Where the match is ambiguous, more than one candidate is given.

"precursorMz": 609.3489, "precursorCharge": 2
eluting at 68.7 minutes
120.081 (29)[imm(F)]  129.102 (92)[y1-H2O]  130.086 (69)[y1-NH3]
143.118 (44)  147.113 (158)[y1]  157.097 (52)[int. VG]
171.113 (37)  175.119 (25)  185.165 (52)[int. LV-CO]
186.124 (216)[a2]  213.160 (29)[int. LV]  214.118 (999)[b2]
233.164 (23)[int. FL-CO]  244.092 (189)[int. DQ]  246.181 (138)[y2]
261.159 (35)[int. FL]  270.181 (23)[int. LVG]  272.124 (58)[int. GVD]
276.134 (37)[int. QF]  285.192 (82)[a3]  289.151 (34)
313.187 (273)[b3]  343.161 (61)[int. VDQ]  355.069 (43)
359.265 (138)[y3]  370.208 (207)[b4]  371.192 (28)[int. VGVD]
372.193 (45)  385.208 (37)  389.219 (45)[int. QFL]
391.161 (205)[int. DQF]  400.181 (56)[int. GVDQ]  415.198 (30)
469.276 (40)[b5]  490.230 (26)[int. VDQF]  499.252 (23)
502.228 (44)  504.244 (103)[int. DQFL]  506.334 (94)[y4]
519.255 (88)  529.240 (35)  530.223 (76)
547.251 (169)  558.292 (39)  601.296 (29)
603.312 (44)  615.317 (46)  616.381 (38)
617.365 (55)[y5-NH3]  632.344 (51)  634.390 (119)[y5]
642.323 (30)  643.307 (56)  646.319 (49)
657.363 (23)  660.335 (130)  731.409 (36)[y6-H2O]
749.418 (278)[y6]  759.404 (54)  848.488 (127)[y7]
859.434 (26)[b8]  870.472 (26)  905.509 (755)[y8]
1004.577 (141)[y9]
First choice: (+43.01)-GLVGVDQFLVK, confident, 99%
PTMs: carbamylation on the N-terminus
Molecular formula: C56H92N14O16
Matched intensity: 79%
Neutral mass: 1216.683 Da

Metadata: The sample derives from Homo sapiens. Sample details: clinical group: histologically normal; time: adult; material: monocytes; extract: basic reversed-phase peptide fractionation; method: basic reversed-phase fractionation, LTQ Orbitrap Elite; fraction: 17. Fragmented by HCD.